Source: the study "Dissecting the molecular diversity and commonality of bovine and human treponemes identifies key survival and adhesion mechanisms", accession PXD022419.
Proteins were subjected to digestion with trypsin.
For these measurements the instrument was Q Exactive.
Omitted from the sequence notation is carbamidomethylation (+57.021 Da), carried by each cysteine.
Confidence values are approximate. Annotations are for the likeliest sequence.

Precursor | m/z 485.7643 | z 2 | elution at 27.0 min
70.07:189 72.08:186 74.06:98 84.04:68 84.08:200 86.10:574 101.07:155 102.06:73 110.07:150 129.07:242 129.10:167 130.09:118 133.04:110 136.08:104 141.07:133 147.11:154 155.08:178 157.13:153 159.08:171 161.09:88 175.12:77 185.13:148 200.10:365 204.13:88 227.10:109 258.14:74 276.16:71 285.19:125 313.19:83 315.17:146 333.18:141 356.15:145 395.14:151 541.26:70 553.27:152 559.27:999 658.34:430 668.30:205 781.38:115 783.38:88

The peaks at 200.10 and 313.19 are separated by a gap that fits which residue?
The observed gap, 113.09, agrees with the residue mass of leucine or isoleucine (L/I), 113.08.

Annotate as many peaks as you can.
147.11 y1 +K
204.13 y2 +G
333.18 y3 +E
559.27 y5 +PE
658.34 y6 +V
129.07 b2 +GA
200.10 b3 +A
313.19 b4 +I
129.10 y1-H2O
130.09 y1-NH3
315.17 y3-H2O
541.26 y5-H2O
101.07 a2
285.19 a4
157.13 internal AI-CO
185.13 internal AI
227.10 internal PE
356.15 internal PEE
70.07 imm(P)
72.08 imm(V)
84.04 imm(E-H2O)
84.08 imm(K-NH3)
86.10 imm(L/I)
102.06 imm(E)

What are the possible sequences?
GAAIVPEEGK (99%)

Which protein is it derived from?
PTS beta-glucoside transporter subunit EIIBCA (FUT82_07755, A0AAE6ITI3, Treponema phagedenis), residues 514 to 523; number of other genes with the same peptide: 1.

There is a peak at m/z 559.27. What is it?
The peak at m/z 559.27 comes from y5, that is, the last 5 residues (PEEGK), charge 1+.